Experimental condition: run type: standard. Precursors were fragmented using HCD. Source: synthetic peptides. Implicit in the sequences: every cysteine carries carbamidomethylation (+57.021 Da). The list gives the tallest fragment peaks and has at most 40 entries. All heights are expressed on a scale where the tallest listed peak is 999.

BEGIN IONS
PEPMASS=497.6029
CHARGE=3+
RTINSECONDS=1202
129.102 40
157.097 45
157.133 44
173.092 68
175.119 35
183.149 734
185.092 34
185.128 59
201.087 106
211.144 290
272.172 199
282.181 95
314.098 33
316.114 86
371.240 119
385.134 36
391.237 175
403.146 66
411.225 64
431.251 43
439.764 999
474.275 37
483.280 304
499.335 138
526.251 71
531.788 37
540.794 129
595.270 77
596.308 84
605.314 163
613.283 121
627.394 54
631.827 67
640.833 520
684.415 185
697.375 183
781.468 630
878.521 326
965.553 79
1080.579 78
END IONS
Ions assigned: 175.119 y1 +R; 272.172 y2 +P; 371.240 y3 +V; 499.335 y4 +K; 627.394 y5 +Q; 684.415 y6 +G; 781.468 y7 +P; 391.237 y7 2+; 878.521 y8 +P; 439.764 y8 2+; 965.553 y9 +S; 483.280 y9 2+; 1080.579 y10 +D; 540.794 y10 2+; 605.314 y11 2+ +E; 640.833 y12 2+ +A; 697.375 y13 2+ +L; 211.144 b2 +PL; 282.181 b3 +A; 411.225 b4 +E; 526.251 b5 +D; 613.283 b6 +S; 431.251 y8-NH3 2+; 474.275 y9-H2O 2+; 531.788 y10-H2O 2+; 596.308 y11-H2O 2+; 631.827 y12-H2O 2+; 595.270 b6-H2O; 183.149 a2; 157.097 int(SP-CO); 157.133 int(LA-CO); 173.092 int(AE-CO); 185.092 int(SP); 185.128 int(LA); 201.087 int(AE); 316.114 int(AED); 403.146 int(AEDS)
Sequence: PLAEDSPPGQKVPR [confident, 99%]
Elemental formula: C65H107N19O21; Calculated mass: 1489.7889 Da; Matched intensity: 98%; Order taken from the database: none